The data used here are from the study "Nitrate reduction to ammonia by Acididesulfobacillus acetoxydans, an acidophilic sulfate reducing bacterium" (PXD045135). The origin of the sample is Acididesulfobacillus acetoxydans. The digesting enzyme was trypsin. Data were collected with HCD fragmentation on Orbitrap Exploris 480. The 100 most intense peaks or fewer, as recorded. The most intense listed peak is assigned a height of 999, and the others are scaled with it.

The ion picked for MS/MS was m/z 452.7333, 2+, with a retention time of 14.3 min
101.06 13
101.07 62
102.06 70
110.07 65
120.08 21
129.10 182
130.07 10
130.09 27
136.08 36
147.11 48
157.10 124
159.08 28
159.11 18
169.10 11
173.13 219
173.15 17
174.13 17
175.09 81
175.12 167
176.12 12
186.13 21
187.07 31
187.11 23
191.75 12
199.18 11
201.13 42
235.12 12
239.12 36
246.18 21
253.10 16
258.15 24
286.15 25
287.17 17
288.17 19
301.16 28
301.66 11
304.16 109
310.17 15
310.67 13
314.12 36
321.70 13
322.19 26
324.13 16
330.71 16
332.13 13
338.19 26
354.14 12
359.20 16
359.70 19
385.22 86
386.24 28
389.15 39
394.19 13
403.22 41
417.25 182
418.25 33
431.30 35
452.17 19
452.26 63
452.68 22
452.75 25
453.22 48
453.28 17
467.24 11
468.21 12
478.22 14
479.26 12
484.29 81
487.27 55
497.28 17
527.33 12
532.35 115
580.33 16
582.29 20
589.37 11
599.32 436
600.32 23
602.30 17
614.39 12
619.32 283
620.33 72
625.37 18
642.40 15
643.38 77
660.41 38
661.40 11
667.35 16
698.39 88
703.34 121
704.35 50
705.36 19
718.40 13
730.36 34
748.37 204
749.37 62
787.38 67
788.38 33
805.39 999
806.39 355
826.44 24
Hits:
#1 VGEW[Oxidation]IER	highly likely, 90%
PTMs: oxidation on W4
Mass error: +7.7 ppm
Explained intensity: 54%
Source protein: Sulfite reductase (NADPH) (DEACI_0669, A0A8S0X3E4)
Organism: Acididesulfobacillus acetoxydans
Precursor neutral mass: 903.452 Da
Order not shown by the fragments: none
Explained peaks: y6 at 805.39, y6 iso1 at 806.39, y4 at 619.32, y5 at 748.37, y3 at 417.25, a2 at 129.10, y1 at 175.12, b2 at 157.10, y2 at 304.16, y4 iso1 at 620.33, imm(E) at 102.06, y6-H2O at 787.38, y5 iso1 at 749.37, int(GEW[Oxidation]) at 389.15, int(EW[Oxidation]-H2O) at 314.12, y5-H2O at 730.36, y3 iso1 at 418.25, y6-H2O iso1 at 788.38, int(GE) at 187.07, int(GE-CO) at 159.08, y4-H2O++ at 301.16, a3 at 258.15, y4-NH3 at 602.30, y4++ at 310.17, int(EW[Oxidation]) at 332.13, y6-H2O++ at 394.19, y1 iso1 at 176.12, y4-H2O++ iso1 at 301.66